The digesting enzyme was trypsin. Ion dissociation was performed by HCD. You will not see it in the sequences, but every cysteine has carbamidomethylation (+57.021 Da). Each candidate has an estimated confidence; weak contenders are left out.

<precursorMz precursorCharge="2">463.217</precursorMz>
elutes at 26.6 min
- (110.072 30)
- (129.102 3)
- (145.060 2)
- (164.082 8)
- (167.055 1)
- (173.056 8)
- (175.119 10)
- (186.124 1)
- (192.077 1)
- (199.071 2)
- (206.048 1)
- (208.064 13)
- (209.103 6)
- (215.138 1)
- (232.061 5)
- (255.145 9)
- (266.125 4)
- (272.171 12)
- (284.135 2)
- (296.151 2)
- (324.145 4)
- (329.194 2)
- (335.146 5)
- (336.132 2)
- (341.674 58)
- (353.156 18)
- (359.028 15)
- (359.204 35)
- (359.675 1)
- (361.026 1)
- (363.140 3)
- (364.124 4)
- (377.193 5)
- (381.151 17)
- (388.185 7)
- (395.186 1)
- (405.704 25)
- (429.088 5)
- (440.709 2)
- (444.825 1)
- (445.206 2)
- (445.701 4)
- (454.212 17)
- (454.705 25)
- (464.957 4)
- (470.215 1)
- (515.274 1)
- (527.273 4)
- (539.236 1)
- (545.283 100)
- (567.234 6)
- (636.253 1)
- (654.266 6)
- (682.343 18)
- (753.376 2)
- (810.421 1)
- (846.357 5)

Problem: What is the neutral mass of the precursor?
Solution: The calculation (m/z − 1.00728) × 2 returns 924.419 Da.

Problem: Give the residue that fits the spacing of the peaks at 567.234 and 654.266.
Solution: The spacing of 87.032 matches serine (S), whose residue mass is 87.032.

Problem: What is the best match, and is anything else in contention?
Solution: N[Deamidated]GAHWSPR
Estimated probability: 99%

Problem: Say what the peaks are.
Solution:
110.072,imm H
145.060,a2
173.056,b2
175.119,y1
209.103,int. AH
255.145,y2-17
266.125,int. GAH
272.171,y2
296.151,int. HW-28
324.145,int. HW
341.674,y5(2+)
353.156,a4
359.204,y3
363.140,b4-18
364.124,b4-17
377.193,y6(2+)
381.151,b4
405.704,y7(2+)
454.212,precursor-18(2+)
454.705,precursor-17(2+)
527.273,y4-18
539.236,a5
545.283,y4
567.234,b5
636.253,b6-18
654.266,b6
682.343,y5
753.376,y6

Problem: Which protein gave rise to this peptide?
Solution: Acid phosphatase type 7 (ACP7, Q6ZNF0), residues 128 to 135.

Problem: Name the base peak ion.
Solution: mz=545.283; ion=y4; description=the last 4 residues (WSPR), charge 1+